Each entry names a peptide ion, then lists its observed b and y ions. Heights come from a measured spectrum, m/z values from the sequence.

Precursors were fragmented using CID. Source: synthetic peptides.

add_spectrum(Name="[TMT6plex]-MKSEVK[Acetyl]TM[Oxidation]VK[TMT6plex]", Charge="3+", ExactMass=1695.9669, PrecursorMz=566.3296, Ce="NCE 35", mz_array=[188.642, 245.156, 288.672, 311.693, 353.194, 361.211, 362.217, 376.276, 402.728, 447.270, 475.344, 487.781, 489.306, 496.804, 538.305, 561.326, 576.338, 604.842, 611.822, 622.380, 661.357, 668.889, 705.380, 723.427, 804.449, 893.533, 974.554, 992.601], intensity_array=[50, 10, 20, 40, 100, 40, 180, 999, 120, 290, 410, 709, 210, 150, 679, 40, 80, 80, 440, 270, 500, 50, 170, 380, 180, 50, 170, 10], label=["y1(2+)", "b2(2+)", "b3(2+)", "y3(2+)", "b4(2+)", "b1", "y4(2+)", "y1", "b5(2+)", "y5(2+)", "y2", "b6(2+)", "b2", "y6(2+)", "b7(2+)", "y7(2+)", "b3", "y8(2+)", "b8(2+)", "y3", "b9(2+)", "y9(2+)", "b4", "y4", "b5", "y5", "b6", "y6"])

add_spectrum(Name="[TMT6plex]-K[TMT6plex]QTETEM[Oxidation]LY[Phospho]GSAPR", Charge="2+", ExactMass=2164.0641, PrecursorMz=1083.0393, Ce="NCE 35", mz_array=[343.209, 430.241, 487.262, 495.709, 560.231, 587.428, 610.755, 661.855, 675.276, 715.487, 718.397, 725.800, 730.292, 789.829, 816.534, 839.912, 843.376, 868.423, 911.939, 945.577, 947.457, 990.411, 995.984, 1046.625, 1119.454, 1175.667, 1220.502, 1322.703, 1435.787, 1450.592, 1678.816, 1735.838, 1893.907, 1990.960], intensity_array=[140, 60, 180, 40, 160, 619, 200, 70, 70, 809, 40, 60, 380, 130, 410, 150, 300, 180, 160, 999, 290, 669, 539, 839, 70, 879, 350, 150, 340, 390, 180, 70, 180, 30], label=["y3", "y4", "y5", "y8(2+)", "y9(2+)", "b1", "y10(2+)", "b7(2+)", "y11(2+)", "b2", "b8(2+)", "y12(2+)", "y6", "y13(2+)", "b3", "b9(2+)", "y7", "b10(2+)", "b11(2+)", "b4", "b12(2+)", "y8", "b13(2+)", "b5", "y9", "b6", "y10", "b7", "b8", "y12", "b9", "b10", "b12", "b13"])

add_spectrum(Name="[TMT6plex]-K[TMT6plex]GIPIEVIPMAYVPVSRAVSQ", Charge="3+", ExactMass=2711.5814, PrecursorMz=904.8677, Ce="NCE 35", mz_array=[379.270, 422.238, 484.339, 548.860, 560.315, 587.428, 588.822, 598.394, 644.450, 647.347, 654.936, 702.869, 703.463, 746.416, 757.534, 759.411, 768.983, 804.502, 808.945, 843.468, 854.586, 873.466, 886.033, 935.567, 942.537, 967.670, 978.535, 1033.628, 1077.144, 1096.713, 1105.600, 1155.195, 1176.637, 1190.713, 1195.781, 1240.247, 1283.763, 1307.678, 1308.865, 1404.730, 1405.918, 1517.814], intensity_array=[50, 10, 50, 430, 10, 30, 10, 729, 20, 20, 999, 90, 130, 30, 100, 50, 120, 150, 60, 490, 50, 80, 160, 220, 110, 10, 20, 20, 20, 40, 160, 20, 70, 30, 60, 170, 80, 60, 310, 470, 300, 20], label=["b3(2+)", "y8(2+)", "b5(2+)", "b6(2+)", "y5", "b1", "y11(2+)", "b7(2+)", "b2", "y6", "b8(2+)", "y13(2+)", "b9(2+)", "y7", "b3", "y14(2+)", "b10(2+)", "b11(2+)", "y15(2+)", "y8", "b4", "y16(2+)", "b12(2+)", "b13(2+)", "y9", "b5", "y18(2+)", "b15(2+)", "b16(2+)", "b6", "y10", "b17(2+)", "y11", "b18(2+)", "b7", "b19(2+)", "b20(2+)", "y12", "b8", "y13", "b9", "y14"])

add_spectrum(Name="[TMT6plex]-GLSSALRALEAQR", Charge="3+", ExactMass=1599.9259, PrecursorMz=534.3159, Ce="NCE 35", mz_array=[175.119, 252.132, 287.192, 303.178, 374.215, 400.276, 422.243, 457.785, 478.785, 487.308, 493.303, 503.257, 514.304, 549.845, 557.820, 574.340, 601.336, 614.367, 616.341, 645.377, 649.885, 657.878, 687.378, 713.914, 758.461, 1298.763], intensity_array=[136, 23, 34, 23, 465, 45, 23, 375, 57, 57, 79, 193, 91, 102, 34, 114, 79, 840, 227, 363, 307, 159, 454, 999, 102, 11], label=["y1", "y4(2+)", "b1", "y2", "y3", "b2", "y7(2+)", "b7(2+)", "y8(2+)", "b3", "b8(2+)", "y4", "y9(2+)", "b9(2+)", "y10(2+)", "b4", "y11(2+)", "b10(2+)", "y5", "b5", "b11(2+)", "y12(2+)", "y6", "b12(2+)", "b6", "b11"])

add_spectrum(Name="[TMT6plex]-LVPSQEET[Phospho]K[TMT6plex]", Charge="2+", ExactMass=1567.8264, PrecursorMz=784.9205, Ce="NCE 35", mz_array=[343.254, 376.276, 408.191, 442.323, 472.220, 515.736, 539.375, 557.290, 564.263, 613.797, 626.407, 686.332, 754.466, 815.375, 883.509, 1012.551, 1030.466, 1127.518, 1193.565, 1226.587], intensity_array=[569, 819, 70, 999, 50, 90, 50, 110, 130, 120, 90, 360, 380, 10, 150, 200, 420, 759, 50, 110], label=["b1", "y1", "y4(2+)", "b2", "y5(2+)", "y6(2+)", "b3", "y2", "y7(2+)", "y8(2+)", "b4", "y3", "b5", "y4", "b6", "b7", "y6", "y7", "b8", "y8"])

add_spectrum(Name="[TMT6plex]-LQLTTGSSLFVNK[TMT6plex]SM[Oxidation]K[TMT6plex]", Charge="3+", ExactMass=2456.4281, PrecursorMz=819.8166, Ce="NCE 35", mz_array=[471.313, 924.553, 937.526, 1017.578, 1058.098], intensity_array=[500, 999, 500, 500, 999], label=["b2", "b13(2+)", "y13(2+)", "b8", "y15(2+)"])